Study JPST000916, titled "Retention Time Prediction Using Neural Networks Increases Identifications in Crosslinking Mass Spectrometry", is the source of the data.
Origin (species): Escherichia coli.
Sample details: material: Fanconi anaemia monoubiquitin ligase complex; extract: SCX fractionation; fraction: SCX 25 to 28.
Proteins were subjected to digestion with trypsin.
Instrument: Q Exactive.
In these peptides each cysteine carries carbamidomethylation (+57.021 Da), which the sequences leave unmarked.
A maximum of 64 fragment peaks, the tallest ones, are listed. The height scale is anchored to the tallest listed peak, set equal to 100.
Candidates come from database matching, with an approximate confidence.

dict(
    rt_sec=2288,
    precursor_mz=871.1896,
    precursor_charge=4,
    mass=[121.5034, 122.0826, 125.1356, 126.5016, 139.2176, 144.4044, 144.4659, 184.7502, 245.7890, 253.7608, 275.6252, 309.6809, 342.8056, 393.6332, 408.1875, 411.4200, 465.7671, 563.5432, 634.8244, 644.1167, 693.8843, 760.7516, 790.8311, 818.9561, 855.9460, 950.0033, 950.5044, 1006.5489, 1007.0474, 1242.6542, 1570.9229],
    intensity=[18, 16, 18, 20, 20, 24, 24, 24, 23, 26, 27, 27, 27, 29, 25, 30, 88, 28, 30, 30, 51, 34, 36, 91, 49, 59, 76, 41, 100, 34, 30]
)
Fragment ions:
465.77,y7^2
693.88,y11^2
818.96,y13^2
950.00,y15^2
1006.55,y16^2
1242.65,y20^2
950.50,y15^2 isotope
What it could be: {"M(ox)HEHATKFETEIIFDHINKVDLQNRPFR": "60%"}